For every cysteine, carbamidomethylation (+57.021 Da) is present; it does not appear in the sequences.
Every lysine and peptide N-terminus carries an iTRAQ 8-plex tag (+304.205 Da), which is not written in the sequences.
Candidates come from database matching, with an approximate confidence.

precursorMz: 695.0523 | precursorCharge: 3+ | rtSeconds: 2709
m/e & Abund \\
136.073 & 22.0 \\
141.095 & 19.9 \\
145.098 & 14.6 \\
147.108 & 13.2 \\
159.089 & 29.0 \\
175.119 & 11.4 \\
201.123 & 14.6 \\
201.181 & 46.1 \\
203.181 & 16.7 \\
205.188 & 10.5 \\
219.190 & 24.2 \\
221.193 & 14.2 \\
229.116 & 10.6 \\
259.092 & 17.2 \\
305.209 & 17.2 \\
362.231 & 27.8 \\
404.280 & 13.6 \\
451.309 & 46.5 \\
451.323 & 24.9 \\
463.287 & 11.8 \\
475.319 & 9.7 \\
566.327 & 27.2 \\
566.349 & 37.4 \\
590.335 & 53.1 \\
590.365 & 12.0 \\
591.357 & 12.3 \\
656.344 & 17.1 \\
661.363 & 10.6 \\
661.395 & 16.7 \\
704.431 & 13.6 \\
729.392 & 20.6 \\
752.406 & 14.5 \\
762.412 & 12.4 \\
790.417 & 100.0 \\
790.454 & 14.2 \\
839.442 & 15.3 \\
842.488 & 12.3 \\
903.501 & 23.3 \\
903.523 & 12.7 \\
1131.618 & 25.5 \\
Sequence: GLDAELLDLSWN[+0.9840]K
Estimated probability: 0.99
Alternative assignments: none close
Mods: deamidation on N12
Formula: C80[13C]14H151N21[15N]2O29
Precursor error: -5.2 ppm
Share of listed intensity explained: 46%
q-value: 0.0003
Measured neutral mass: 2082.135 Da
Order taken from the database: L7-D8
Peaks accounted for:
m/z 159.089: immonium W
m/z 305.209: cleaved tag
m/z 362.231: b1
m/z 451.323: y1
m/z 475.319: b2
m/z 566.349: y2
m/z 590.335: b3
m/z 661.395: b4
m/z 752.406: y3
m/z 790.417: b5
m/z 839.442: y4
m/z 903.501: b6
m/z 1131.618: b8

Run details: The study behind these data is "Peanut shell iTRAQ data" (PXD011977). Taxonomy: Arachis hypogaea. Conditions of this sample: run type: fraction series; material: shell; extract: high-pH reversed-phase peptide fraction; itraq channels: mixed treatment conditions. Enzyme: trypsin. Analysis was carried out on TripleTOF 5600.